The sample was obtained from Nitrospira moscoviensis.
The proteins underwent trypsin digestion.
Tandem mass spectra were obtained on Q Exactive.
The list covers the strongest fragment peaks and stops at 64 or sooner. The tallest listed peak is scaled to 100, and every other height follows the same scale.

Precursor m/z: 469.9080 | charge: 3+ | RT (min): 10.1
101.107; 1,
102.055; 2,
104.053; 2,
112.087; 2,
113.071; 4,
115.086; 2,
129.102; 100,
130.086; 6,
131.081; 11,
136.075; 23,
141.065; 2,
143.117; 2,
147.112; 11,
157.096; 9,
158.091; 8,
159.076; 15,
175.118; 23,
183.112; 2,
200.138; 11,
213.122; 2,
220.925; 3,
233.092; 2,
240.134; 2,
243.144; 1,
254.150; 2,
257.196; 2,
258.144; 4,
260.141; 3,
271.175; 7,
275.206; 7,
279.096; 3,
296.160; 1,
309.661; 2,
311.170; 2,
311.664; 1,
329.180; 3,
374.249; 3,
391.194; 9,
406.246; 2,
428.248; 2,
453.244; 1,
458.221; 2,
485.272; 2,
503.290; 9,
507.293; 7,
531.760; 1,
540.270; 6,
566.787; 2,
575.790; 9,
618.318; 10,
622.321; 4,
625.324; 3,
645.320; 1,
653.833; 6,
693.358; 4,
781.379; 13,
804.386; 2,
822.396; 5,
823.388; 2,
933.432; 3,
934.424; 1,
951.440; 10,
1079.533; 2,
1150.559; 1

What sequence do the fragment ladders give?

Converting the precursor at m/z 469.9080 (3+) to neutral mass gives 1406.702 Da.

Start at 19.018 (water plus a proton) and follow the y series from the C-terminus:
y1 147.112: +128.094 = K
y2 275.206: +128.094 = K
y3 406.246: +131.040 = M
y4 507.293: +101.047 = T
y5 622.321: +115.028 = D
y6 693.358: +71.037 = A
y7 822.396: +129.038 = E
y8 951.440: +129.044 = E
y9 1079.533: +128.093 = K
From: last y ion; to: whole peptide (MH+); difference: 328.18 = unidentified residues

Reading the b ions from the N-terminus, with a proton (1.007) as the start:
b2 159.076: +158.069 = possibly A + S, or G + T
b3 258.144: +99.068 = V
b4 329.180: +71.036 = A

What the steps support is [158.069 Da]VAKEEADTMKK; they leave the rest open.

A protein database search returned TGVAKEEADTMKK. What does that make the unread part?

TG accounts for the 158.069 gap (calc. 158.069).
The peptide's calculated mass is 1406.708 Da.

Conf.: 99%
Annotated peaks:
147.112  y_1+
275.206  y_2+
406.246  y_3+
507.293  y_4+
254.150  y_4++
622.321  y_5+
311.664  y_5++
693.358  y_6+
822.396  y_7+
951.440  y_8+
1079.533  y_9+
540.270  y_9++
575.790  y_10++
625.324  y_11++
653.833  y_12++
159.076  b_2+
258.144  b_3+
329.180  b_4+
129.102  y_1-H2O+
130.086  y_1-NH3+
257.196  y_2-H2O+
804.386  y_7-H2O+
933.432  y_8-H2O+
531.760  y_9-NH3++
566.787  y_10-H2O++
645.320  y_12-NH3++
141.065  b_2-H2O+
240.134  b_3-H2O+
311.170  b_4-H2O+
131.081  a_2+
428.248  VAKE internal
458.221  AKEE internal
101.107  Imm-K
102.055  Imm-E
104.053  Imm-M